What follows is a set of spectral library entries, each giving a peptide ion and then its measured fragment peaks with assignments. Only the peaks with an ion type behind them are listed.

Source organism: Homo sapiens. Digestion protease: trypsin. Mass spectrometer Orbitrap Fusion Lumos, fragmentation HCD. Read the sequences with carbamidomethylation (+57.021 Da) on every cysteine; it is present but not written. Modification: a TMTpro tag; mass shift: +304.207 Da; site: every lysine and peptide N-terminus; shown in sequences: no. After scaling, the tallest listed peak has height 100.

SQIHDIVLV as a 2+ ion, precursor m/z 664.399
110.071(5) (H immonium)|231.170(1) (y2)|253.093(5) (internal HD)|305.214(1) (cleaved tag)|366.177(2) (internal IHD)|385.728(11) (b4²⁺)|
443.241(100) (b5²⁺)|465.245(1) (internal HDIV)|499.783(23) (b6²⁺)|520.305(6) (b2)|549.317(9) (b7²⁺)|605.394(3) (a3)|
633.389(14) (b3)|885.475(3) (b5)
Est. probability: 99%